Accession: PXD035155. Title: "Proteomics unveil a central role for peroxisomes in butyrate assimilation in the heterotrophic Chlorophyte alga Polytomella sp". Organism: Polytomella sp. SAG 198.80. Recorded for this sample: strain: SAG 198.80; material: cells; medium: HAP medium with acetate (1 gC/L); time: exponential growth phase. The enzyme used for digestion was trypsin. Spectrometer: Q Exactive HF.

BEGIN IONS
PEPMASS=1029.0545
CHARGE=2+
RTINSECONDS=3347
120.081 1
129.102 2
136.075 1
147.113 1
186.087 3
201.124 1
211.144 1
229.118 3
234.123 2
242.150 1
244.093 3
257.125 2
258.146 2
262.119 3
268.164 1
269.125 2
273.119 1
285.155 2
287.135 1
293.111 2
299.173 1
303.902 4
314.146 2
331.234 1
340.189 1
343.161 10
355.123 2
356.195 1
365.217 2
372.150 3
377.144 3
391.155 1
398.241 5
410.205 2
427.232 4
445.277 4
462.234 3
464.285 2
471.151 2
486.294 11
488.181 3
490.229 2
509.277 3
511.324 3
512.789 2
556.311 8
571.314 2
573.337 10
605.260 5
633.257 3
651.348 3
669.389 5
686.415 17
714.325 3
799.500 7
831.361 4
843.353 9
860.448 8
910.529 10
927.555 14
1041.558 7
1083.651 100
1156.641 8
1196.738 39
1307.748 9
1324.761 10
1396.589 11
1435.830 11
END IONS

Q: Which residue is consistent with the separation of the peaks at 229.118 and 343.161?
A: Subtraction gives 114.043, which matches the residue mass of asparagine (N) (114.043).

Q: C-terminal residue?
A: Lysine, symbol K.

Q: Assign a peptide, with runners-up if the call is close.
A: VENFDQQIGVQIIQNALK
Confidence: 99%
Alternatives: none close

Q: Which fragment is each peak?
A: {"y1": 147.113, "y3": 331.234, "y4": 445.277, "y5": 573.337, "y6": 686.415, "y7": 799.500, "y8": 927.555, "y10": 1083.651, "y11": 1196.738, "b2": 229.118, "b3": 343.161, "b4": 490.229, "b5": 605.260, "y1-H2O": 129.102, "y5-NH3": 556.311, "y6-NH3": 669.389, "y8-NH3": 910.529, "y13-NH3": 1435.830, "b7-H2O": 843.353, "a2": 201.124, "a4": 462.234, "internal NA": 186.087, "internal NF-CO": 234.123, "internal QI": 242.150, "internal EN": 244.093, "internal QQ": 257.125, "internal NF": 262.119, "internal GVQ": 285.155, "internal QIG": 299.173, "internal QNA": 314.146, "internal IQN": 356.195, "internal DQQ": 372.150, "internal NFD": 377.144, "internal QIGV": 398.241, "internal QQIG": 427.232, "F immonium": 120.081}

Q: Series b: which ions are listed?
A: b2, b3, b4 and b5.

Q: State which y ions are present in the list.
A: y1, y3, y4, y5, y6, y7, y8, y10 and y11.

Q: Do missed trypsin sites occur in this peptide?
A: No missed cleavages.